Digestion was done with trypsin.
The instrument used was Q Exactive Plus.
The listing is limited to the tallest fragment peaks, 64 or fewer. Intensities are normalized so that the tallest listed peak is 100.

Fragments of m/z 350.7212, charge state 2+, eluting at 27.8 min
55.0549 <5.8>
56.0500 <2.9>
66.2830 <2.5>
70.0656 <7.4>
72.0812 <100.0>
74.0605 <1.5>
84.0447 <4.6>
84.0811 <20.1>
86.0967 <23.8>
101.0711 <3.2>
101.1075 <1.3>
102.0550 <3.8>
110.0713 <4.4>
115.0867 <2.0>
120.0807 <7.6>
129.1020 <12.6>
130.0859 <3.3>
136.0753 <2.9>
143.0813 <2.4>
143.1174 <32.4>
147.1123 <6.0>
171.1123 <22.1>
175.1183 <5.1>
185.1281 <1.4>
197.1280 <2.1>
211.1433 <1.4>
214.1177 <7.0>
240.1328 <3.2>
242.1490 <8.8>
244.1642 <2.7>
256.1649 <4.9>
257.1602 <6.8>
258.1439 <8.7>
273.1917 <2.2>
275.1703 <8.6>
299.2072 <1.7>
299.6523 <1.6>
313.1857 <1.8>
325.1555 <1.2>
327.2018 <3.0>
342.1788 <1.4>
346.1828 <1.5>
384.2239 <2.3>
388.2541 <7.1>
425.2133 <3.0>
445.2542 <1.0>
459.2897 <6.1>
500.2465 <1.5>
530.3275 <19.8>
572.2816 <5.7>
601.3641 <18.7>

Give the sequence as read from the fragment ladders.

Taking the precursor at m/z 350.7212 with its charge of 2+, we get a neutral mass of 699.428 Da.

y-ion ladder, read starting at the C-terminus, from H2O plus a proton (19.018):
y1 147.1123: +128.0945 = K
y2 275.1703: +128.0580 = Q
y3 388.2541: +113.0838 = L/I
y4 459.2897: +71.0356 = A
y5 530.3275: +71.0378 = A
y6 601.3641: +71.0366 = A
MH+ minus the last y ion: 99.07 = V

b series from the N-terminal end, starting value H+ (1.007):
b2 171.1123: +170.1050 = a gap that could be A + V, or G + L/I
b3 242.1490: +71.0367 = A
b4 313.1857: +71.0367 = A
The whole peptide (MH+ - H2O) lies 369.24 above the last b ion, matching a stretch that the mass alone does not identify

The assignment is VAAALQK, and calculation gives its mass as 699.428 Da. The mass differences alone cannot distinguish L from I.

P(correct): 0.99
Fragment ions:
mz,ion
147.11,y1
275.17,y2
388.25,y3
459.29,y4
530.33,y5
601.36,y6
171.11,b2
242.15,b3
313.19,b4
129.10,y1-H2O
130.09,y1-NH3
257.16,y2-H2O
258.14,y2-NH3
143.12,a2
115.09,int. AA-CO
143.08,int. AA
185.13,int. AL
214.12,int. AAA
256.16,int. AAL
327.20,int. AAAL
384.22,int. AALQ
72.08,Imm-V
84.04,Imm-Q-NH3
84.08,Imm-K-NH3
86.10,Imm-L/I
101.07,Imm-Q
101.11,Imm-K